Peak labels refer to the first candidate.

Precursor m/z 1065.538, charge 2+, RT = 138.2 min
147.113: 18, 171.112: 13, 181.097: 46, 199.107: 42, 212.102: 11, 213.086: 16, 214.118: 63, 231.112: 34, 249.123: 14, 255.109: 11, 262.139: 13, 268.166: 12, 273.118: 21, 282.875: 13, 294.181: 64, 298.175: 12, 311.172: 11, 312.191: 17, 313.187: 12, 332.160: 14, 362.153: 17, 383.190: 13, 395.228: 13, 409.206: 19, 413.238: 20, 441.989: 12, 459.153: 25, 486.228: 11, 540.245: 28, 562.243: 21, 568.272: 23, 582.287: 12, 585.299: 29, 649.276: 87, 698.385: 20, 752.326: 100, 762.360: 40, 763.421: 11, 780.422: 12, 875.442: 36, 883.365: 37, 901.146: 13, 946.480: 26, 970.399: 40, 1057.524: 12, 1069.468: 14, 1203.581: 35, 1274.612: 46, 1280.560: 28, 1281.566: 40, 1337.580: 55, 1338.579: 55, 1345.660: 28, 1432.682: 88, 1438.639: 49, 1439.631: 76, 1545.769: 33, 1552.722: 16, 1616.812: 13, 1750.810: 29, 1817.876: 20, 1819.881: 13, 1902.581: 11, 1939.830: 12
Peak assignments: {"y1": 147.113, "b2": 214.118, "int. SNA-H2O": 255.109, "y2": 262.139, "int. SNA": 273.118, "b3": 313.187, "b4-NH3": 383.190, "y5": 562.243, "b6-NH3": 568.272, "b6": 585.299, "y6": 649.276, "b7": 698.385, "y7": 762.360, "y8": 875.442, "y9": 946.480, "y10-NH3": 1057.524, "y11": 1203.581, "y12": 1274.612, "y13": 1345.660, "y14": 1432.682, "y15": 1545.769, "y16": 1616.812, "y18": 1817.876}
Candidate: VNVSNALSAAEQALLSGNEDK
Probability correct: 0.99
PTMs: none
Intensity explained: 39%
Cleavages seen: 15 of 20
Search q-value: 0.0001
Source protein: IQ motif containing GTPase activating protein 1 (IQGAP1, A0A671W2W0)
Position in protein: 398-418
Species: Sparus aurata
Order not shown by the fragments: V1-N2, S4-N5, E11-Q12, G17-E19

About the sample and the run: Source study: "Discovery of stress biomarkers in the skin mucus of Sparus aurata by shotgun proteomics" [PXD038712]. Material from Sparus aurata was analysed. Recorded for this sample: material: skin mucus; treatment: hypoxia. The protease here was trypsin. The spectra were recorded on Q Exactive.